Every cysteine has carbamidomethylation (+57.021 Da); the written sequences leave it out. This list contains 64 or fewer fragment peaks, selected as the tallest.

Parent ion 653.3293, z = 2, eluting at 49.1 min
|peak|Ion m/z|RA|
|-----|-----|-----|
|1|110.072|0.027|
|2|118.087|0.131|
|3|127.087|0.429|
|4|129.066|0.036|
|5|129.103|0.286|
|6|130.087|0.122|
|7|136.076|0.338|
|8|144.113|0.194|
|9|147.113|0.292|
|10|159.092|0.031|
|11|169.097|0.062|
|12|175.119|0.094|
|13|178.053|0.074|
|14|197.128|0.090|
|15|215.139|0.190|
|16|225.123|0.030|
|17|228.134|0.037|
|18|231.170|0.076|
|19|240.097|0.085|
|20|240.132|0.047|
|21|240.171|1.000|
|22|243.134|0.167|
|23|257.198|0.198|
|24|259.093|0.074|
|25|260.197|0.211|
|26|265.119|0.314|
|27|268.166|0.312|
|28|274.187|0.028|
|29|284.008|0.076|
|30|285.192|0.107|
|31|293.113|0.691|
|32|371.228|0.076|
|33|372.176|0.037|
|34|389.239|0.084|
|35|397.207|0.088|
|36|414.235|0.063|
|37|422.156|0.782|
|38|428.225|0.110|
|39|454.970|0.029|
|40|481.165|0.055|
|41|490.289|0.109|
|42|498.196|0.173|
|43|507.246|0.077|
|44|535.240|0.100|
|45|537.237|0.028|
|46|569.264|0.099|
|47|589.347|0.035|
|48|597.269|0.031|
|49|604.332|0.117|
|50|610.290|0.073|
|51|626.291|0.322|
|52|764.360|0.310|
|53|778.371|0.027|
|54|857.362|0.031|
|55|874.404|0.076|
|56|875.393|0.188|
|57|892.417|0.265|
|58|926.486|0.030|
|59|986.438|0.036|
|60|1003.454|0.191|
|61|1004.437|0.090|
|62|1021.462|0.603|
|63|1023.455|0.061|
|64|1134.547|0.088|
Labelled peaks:
- y(1)-H2O, 129.103
- y(1)-NH3, 130.087
- a(1), 144.113
- y(1), 147.113
- a(2), 257.198
- y(2), 260.197
- b(2)-NH3, 268.166
- b(2), 285.192
- y(3)-H2O, 371.228
- y(3), 389.239
- b(3)-NH3, 397.207
- b(3), 414.235
- y(4), 490.289
- y(5), 604.332
- y(6), 764.360
- y(7)-H2O, 874.404
- y(7)-NH3, 875.393
- y(7), 892.417
- y(8)-H2O, 1003.454
- y(8)-NH3, 1004.437
- y(8), 1021.462
- y(9), 1134.547
Top candidate: (carb)-KLEQCNTELK [probable, 85%]; or K(carb)LEQCNTELK [unlikely, 10%]
Molecular formula: C53H92N16O20S
Explained intensity: 39%
Cleavages seen: 9 of 9
Species: Homo sapiens
Measured neutral mass: 1304.644 Da
Residues the ladder does not order: none

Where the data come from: Sample from Homo sapiens. Sample details: strain: HEK293T; material: cells; method: Q Exactive, data-dependent MS/MS. Proteolysis was carried out with trypsin. Fragmentation by HCD.